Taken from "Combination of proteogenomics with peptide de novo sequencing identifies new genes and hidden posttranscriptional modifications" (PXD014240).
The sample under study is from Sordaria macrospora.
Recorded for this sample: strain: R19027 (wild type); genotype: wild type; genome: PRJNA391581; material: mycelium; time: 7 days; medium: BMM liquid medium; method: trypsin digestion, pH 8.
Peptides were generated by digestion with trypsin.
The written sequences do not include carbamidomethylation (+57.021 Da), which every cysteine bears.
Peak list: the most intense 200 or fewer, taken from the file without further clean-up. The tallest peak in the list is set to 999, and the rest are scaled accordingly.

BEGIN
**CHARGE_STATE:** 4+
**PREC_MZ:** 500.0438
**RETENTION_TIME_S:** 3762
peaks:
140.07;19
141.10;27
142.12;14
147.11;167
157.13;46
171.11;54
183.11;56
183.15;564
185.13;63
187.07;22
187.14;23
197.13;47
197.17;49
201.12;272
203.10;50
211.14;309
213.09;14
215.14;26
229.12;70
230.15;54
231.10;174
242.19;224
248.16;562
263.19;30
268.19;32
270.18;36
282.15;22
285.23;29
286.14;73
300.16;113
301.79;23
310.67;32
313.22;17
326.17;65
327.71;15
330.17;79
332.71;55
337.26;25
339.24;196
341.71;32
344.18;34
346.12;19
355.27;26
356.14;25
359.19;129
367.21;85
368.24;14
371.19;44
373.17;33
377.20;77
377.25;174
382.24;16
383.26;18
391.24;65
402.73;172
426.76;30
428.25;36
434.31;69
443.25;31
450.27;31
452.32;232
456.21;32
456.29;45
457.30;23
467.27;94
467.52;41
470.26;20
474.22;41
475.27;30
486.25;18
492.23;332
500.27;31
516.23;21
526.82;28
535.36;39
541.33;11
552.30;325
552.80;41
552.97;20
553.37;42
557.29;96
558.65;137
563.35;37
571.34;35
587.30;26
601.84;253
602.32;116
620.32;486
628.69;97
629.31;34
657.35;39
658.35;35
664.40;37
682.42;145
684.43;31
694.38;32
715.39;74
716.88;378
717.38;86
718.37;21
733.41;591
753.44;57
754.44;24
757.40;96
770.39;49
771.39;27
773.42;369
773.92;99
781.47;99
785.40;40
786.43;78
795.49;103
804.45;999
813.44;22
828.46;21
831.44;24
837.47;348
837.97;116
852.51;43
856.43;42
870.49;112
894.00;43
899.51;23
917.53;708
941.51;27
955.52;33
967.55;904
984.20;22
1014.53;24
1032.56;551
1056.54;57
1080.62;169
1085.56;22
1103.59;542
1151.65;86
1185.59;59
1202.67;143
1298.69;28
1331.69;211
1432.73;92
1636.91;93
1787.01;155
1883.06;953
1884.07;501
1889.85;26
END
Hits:
#1 LPLKITEVADIALKDETK (very strong)
Chemical formula: C90H157N21O29
Mass error: +0.2 ppm
Intensity explained: 70%
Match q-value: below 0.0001
Observed mass: 1996.146 Da
Residues the ladder does not order: none
What each peak is:
804.45,y7
917.53,y8
733.41,y6
183.15,a2
248.16,y2
1032.56,y9
1103.59,y10
620.32,y5
716.88,y13^2+
773.42,y14^2+
837.47,y15^2+
492.23,y4
552.30,y10^2+
211.14,b2
201.12,internal-EV-28
601.84,y11^2+
452.32,b4
242.19,internal-LK
1331.69,y12
339.24,internal-PLK
231.10,internal-TE
402.73,y7^2+
1080.62,b10
147.11,y1
1787.01,y16
682.42,internal-PLKITE
1202.67,y11
558.65,y15^3+
359.19,y3-18
602.32,y5-18
837.97,y15^2+ isotope
300.16,internal-EVA
795.49,b7
773.92,y14^2+ isotope
628.69,y17^3+
717.38,y13^2+ isotope
367.21,y6^2+
330.17,internal-TEV
786.43,y7-18
377.20,y3
715.39,y6-18
286.14,internal-VAD
229.12,internal-EV
434.31,b4-18
326.17,internal-ITE-18
185.13,internal-IA
171.11,internal-VA
230.15,y2-18
203.10,internal-TE-28
197.13,internal-IT-18
157.13,internal-IA-28
371.19,internal-ADIA
894.00,y16^2+
553.37,internal-PLKIT
474.22,y4-18
552.80,y10^2+ isotope
657.35,y12-18^2+
428.25,internal-ALKD
344.18,internal-ITE
373.17,internal-KDE
310.67,y5^2+
443.25,internal-ITEV
450.27,y8-18^2+
215.14,internal-IT
355.27,internal-LKI
187.14,internal-IT-28
899.51,y8-18
282.15,internal-EVA-18
187.07,internal-AD
828.46,y15-18^2+
486.25,internal-LKDE
313.22,internal-ALK
213.09,internal-TE-18